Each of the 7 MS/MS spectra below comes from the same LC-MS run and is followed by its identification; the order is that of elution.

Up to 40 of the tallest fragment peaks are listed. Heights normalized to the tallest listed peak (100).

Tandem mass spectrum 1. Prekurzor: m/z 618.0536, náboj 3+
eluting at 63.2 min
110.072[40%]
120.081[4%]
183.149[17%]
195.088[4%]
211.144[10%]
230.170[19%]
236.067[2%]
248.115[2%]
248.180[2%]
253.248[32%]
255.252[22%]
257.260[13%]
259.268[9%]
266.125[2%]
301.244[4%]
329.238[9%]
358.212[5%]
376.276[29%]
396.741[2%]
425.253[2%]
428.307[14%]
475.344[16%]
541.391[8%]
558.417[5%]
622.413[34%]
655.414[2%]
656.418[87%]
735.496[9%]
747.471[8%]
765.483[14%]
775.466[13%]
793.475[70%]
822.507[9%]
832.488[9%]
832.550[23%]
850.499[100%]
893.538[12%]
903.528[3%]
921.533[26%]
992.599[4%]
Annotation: H immonium = 110.072; F immonium = 120.081; internal PI-CO = 183.149; internal HG = 195.088; internal PI = 211.144; intact tag = 230.170; internal HGA = 266.125; a_1 = 301.244; b_1 = 329.238; internal PIF = 358.212; y_1 = 376.276; b_2 = 428.307; y_2 = 475.344; b_3 = 541.391; y_3 = 622.413; b_4 = 656.418; y_4 = 735.496; a_5 = 765.483; b_5-H2O = 775.466; b_5 = 793.475; a_6 = 822.507; b_6-H2O = 832.488; y_5 = 832.550; b_6 = 850.499; a_7 = 893.538; b_7-H2O = 903.528; b_7 = 921.533
Top candidate: [+229.1629]-VVIDHGAVPIFVK[+229.1629]
ID confidence: 99%
Modifications: a TMT 6/10/11-plex tag on the N-terminus and a TMT 6/10/11-plex tag on K13
Molecular formula: C83[13C]8H148N18[15N]2O20

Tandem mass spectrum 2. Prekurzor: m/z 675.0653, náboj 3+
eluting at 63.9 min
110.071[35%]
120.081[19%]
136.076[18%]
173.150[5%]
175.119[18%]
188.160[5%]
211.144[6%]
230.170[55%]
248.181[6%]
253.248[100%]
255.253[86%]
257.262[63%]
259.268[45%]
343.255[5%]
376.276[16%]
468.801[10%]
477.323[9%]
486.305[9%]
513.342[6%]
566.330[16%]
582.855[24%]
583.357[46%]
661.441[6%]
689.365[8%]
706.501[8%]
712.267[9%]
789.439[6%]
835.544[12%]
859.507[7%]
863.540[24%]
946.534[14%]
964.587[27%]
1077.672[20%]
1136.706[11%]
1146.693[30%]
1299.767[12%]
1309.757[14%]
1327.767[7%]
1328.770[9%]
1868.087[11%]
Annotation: F immonium = 120.081; Y immonium = 136.076; y_1 = 175.119; intact tag = 230.170; y_4 = 486.305; y_5-NH3 = 566.330; b_6++ = 582.855; y_5 = 583.357; a_2 = 706.501; a_3 = 835.544; y_7 = 859.507; b_3 = 863.540; y_8 = 946.534; b_4 = 964.587; b_5 = 1077.672; b_6-H2O = 1146.693; a_7 = 1299.767; b_7-H2O = 1309.757; b_7 = 1327.767; b_7 13C = 1328.770
Top candidate: [+229.1629]-K[+229.1629]FETLSYLPPLTR
ID confidence: 90%
Modifications: a TMT 6/10/11-plex tag on the N-terminus and a TMT 6/10/11-plex tag on K1
Molecular formula: C90[13C]8H157N19[15N]2O24

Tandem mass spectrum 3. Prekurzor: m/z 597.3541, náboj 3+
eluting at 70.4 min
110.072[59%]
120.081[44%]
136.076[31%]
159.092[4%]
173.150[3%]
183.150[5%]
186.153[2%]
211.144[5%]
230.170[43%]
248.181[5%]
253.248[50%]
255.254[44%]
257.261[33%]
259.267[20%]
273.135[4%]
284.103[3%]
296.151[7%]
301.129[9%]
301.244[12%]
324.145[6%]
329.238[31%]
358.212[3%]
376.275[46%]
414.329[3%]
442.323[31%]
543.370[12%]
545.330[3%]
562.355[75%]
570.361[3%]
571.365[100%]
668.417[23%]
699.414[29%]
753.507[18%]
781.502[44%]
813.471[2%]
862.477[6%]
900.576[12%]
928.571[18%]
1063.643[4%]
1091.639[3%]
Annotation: H immonium = 110.072; F immonium = 120.081; Y immonium = 136.076; W immonium = 159.092; internal PL-CO = 183.150; internal PL = 211.144; intact tag = 230.170; internal YH-CO = 273.135; internal HW-CO = 296.151; internal YH = 301.129; a_1 = 301.244; internal HW = 324.145; b_1 = 329.238; internal PLF = 358.212; y_1 = 376.275; a_2 = 414.329; b_2 = 442.323; a_3 = 543.370; y_2-NH3 = 545.330; y_2 = 562.355; b_3 = 571.365; b_4 = 668.417; y_3 = 699.414; a_5 = 753.507; b_5 = 781.502; y_4 = 862.477; a_6 = 900.576; b_6 = 928.571; a_7 = 1063.643; b_7 = 1091.639
Top candidate: [+229.1629]-VLEPLFYHWK[+229.1629]
ID confidence: 99%
Modifications: a TMT 6/10/11-plex tag on the N-terminus and a TMT 6/10/11-plex tag on K10
Molecular formula: C84[13C]8H134N16[15N]2O18

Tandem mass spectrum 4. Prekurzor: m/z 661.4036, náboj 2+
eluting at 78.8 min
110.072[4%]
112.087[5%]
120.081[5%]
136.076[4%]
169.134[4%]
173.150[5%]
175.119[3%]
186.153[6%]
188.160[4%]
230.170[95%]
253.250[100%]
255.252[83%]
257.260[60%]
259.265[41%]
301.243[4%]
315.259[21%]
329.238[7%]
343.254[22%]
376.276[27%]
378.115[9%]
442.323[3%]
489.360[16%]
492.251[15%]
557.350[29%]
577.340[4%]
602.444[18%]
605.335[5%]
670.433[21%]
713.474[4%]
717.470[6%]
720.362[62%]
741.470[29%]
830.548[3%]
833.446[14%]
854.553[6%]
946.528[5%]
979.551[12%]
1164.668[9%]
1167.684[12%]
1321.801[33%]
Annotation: intact tag = 230.170; a_1 = 315.259; b_1 = 343.254; y_1 = 376.276; internal C[+45.9877]LD = 378.115; y_2 = 489.360; b_2 = 492.251; a_3 = 577.340; y_3 = 602.444; b_3 = 605.335; y_4 = 717.470; b_4 = 720.362; y_5 = 830.548; b_5 = 833.446; b_6 = 946.528; y_6 = 979.551; p = 1321.801
Top candidate: [+229.1629]-IC[+45.9877]LDILK[+229.1629]
ID confidence: 85%

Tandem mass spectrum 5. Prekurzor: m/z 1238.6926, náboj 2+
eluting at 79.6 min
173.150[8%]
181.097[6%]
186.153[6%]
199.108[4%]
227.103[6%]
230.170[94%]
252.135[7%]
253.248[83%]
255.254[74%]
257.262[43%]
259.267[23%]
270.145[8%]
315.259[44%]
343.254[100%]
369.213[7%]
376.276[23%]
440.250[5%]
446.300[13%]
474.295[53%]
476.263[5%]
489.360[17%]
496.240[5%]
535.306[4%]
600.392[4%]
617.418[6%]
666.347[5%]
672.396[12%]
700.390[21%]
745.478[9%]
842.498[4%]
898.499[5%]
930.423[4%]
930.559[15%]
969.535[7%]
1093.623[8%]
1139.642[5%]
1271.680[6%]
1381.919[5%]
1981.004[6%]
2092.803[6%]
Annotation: internal PT-H2O = 181.097; internal PT = 199.108; internal PE = 227.103; intact tag = 230.170; internal PTA-H2O = 252.135; internal PTA = 270.145; a_1 = 315.259; b_1 = 343.254; internal PTAV = 369.213; y_1 = 376.276; internal PTAVA = 440.250; a_2 = 446.300; b_2 = 474.295; y_2 = 489.360; internal PEPTA = 496.240; y_3-NH3 = 600.392; y_3 = 617.418; a_4 = 672.396; b_4 = 700.390; y_4 = 745.478; b_6 = 898.499; y_6 = 930.559; b_7 = 969.535; y_7 = 1093.623; b_9 = 1139.642
Top candidate: [+229.1629]-LMPEPTAVAMLYGQQQLK[+229.1629]
ID confidence: 99%
Modifications: a TMT 6/10/11-plex tag on the N-terminus and a TMT 6/10/11-plex tag on K18
Molecular formula: C106[13C]8H188N24[15N]2O30S2

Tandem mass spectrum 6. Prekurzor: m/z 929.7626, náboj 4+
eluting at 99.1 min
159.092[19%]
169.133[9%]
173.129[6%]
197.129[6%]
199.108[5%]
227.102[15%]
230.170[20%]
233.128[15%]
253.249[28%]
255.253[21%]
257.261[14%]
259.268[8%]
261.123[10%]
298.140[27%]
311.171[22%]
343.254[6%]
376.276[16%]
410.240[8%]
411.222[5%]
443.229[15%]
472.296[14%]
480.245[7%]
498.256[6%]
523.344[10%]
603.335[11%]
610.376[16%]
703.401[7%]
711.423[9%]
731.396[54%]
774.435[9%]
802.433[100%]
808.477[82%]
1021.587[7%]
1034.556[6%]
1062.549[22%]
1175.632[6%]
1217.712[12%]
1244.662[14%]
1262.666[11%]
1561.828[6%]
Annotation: W immonium = 159.092; internal PV-CO = 169.133; internal PV = 197.129; internal PT = 199.108; internal PE = 227.102; intact tag = 230.170; internal PY-CO = 233.128; internal PY = 261.123; internal PEA = 298.140; internal PVN = 311.171; b_1 = 343.254; y_1 = 376.276; internal PVNV = 410.240; internal PEAL = 411.222; b_2 = 472.296; internal PEALS = 498.256; y_2 = 523.344; b_3 = 603.335; y_3 = 610.376; a_4 = 703.401; y_4 = 711.423; b_4 = 731.396; a_5 = 774.435; b_5 = 802.433; y_5 = 808.477; y_7 = 1021.587; a_7 = 1034.556; b_7 = 1062.549; b_8 = 1175.632; y_9 = 1217.712; b_9-H2O = 1244.662; b_9 = 1262.666; b_11 = 1561.828
Top candidate: [+229.1629]-LEMQAPYISIWPEALSIQAQPVNVPTSFK[+229.1629]
ID confidence: 99%
Modifications: a TMT 6/10/11-plex tag on the N-terminus and a TMT 6/10/11-plex tag on K29
Molecular formula: C167[13C]8H273N37[15N]2O47S

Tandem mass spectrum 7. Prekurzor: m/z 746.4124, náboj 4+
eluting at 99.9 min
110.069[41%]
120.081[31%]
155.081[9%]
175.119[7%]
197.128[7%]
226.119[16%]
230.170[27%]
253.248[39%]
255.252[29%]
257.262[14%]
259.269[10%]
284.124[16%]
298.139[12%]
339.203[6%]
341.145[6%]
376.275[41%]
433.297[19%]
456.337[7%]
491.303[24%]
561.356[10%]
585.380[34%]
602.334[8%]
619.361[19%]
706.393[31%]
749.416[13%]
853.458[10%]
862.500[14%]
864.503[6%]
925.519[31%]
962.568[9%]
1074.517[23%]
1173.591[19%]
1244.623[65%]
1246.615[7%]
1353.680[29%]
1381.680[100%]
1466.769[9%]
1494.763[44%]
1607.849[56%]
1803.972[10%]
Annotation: H immonium = 110.069; F immonium = 120.081; internal PV = 197.128; internal PQ = 226.119; intact tag = 230.170; internal PQD = 341.145; y_1 = 376.275; b_2 = 456.337; y_2 = 491.303; b_3 = 585.380; y_3-NH3 = 602.334; y_3 = 619.361; y_4 = 706.393; y_5 = 853.458; b_6 = 925.519; b_7 = 1074.517; b_8 = 1173.591; b_9 = 1244.623; a_10 = 1353.680; b_10 = 1381.680; a_11 = 1466.769; b_11 = 1494.763; b_12 = 1607.849; b_14 = 1803.972
Top candidate: [+229.1629]-LLEPQDC[+45.9877]VAHILPVIVNFSQDK[+229.1629]
ID confidence: 90%

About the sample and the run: organism=Lathyrus oleraceus subsp. oleraceus. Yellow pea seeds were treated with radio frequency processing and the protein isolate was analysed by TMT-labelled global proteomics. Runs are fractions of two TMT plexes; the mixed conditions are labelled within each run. The sample: material: seed protein isolate. Digestion protease: trypsin. The mass spectrometer was Q Exactive.